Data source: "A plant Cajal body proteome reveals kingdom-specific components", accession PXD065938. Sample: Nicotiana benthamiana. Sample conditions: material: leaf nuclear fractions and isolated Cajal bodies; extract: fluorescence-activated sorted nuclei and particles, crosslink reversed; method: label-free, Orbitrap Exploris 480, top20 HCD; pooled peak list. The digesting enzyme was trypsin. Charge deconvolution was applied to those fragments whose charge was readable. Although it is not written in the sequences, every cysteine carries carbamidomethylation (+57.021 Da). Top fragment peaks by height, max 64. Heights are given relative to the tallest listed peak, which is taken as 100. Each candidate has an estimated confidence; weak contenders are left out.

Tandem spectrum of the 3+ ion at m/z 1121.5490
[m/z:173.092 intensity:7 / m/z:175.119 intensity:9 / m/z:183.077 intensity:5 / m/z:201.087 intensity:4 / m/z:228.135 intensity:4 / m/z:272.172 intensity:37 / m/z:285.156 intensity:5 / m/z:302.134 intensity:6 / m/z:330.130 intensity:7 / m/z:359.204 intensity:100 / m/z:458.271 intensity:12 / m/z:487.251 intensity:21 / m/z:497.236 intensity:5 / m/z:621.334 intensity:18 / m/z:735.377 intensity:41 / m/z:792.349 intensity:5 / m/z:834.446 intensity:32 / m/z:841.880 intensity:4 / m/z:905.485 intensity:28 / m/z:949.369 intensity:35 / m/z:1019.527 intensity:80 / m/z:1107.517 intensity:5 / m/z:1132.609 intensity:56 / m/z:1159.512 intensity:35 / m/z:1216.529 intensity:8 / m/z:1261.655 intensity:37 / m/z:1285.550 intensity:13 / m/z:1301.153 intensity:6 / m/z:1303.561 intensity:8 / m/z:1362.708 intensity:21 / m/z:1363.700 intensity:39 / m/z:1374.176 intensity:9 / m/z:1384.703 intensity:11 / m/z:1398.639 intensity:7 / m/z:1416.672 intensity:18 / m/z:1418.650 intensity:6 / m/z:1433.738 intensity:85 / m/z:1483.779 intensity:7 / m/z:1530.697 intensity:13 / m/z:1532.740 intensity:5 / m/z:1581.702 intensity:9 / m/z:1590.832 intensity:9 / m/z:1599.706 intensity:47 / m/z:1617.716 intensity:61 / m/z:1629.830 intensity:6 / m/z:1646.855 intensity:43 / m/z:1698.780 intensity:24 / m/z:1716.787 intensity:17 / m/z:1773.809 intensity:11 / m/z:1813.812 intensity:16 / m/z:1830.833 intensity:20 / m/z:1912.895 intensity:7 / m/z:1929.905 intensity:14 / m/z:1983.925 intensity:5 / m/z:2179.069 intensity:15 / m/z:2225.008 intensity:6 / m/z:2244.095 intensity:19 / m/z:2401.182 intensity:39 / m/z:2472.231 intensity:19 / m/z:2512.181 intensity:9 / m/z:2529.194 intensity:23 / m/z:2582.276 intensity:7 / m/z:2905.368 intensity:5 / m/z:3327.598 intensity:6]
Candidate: unassigned